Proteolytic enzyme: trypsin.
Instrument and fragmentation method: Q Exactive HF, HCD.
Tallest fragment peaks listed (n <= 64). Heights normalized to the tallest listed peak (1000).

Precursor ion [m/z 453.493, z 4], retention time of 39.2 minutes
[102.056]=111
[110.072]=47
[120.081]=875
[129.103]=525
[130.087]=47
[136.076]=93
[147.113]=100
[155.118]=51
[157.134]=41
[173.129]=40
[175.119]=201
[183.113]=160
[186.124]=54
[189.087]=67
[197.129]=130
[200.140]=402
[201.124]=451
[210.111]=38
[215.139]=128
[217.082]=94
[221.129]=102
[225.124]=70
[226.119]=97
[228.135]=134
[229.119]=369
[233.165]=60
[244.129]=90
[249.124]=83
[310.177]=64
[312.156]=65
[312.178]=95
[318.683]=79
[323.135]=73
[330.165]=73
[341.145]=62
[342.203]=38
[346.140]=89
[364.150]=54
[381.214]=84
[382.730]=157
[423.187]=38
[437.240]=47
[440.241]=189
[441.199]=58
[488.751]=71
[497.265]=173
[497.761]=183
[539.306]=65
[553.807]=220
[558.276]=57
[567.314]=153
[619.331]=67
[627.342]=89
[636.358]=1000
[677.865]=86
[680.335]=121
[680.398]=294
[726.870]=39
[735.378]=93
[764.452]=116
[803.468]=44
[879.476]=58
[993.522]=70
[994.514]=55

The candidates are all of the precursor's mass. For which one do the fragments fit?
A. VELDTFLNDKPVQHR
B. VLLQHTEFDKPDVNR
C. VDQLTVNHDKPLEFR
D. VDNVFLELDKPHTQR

A, VELDTFLNDKPVQHR.

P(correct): 0.99
Marked peaks: {"175.12": "y1", "312.18": "y2", "440.24": "y3", "539.31": "y4", "636.36": "y5", "318.68": "y5^2+", "764.45": "y6", "382.73": "y6^2+", "879.48": "y7", "993.52": "y8", "497.27": "y8^2+", "553.81": "y9^2+", "627.34": "y10^2+", "677.87": "y11^2+", "735.38": "y12^2+", "229.12": "b2", "342.20": "b3", "558.28": "b5", "619.33": "y5-NH3", "488.75": "y8-NH3^2+", "726.87": "y12-NH3^2+", "201.12": "a2", "189.09": "DT-CO internal", "197.13": "PV internal", "200.14": "LN-CO internal", "217.08": "DT internal", "221.13": "TF-CO internal", "228.14": "LN internal", "244.13": "DK internal", "249.12": "TF internal", "312.16": "LDT-H2O internal", "330.17": "LDT internal", "346.14": "DTF-H2O internal", "364.15": "DTF internal", "102.06": "imm(E)", "110.07": "imm(H)", "120.08": "imm(F)"}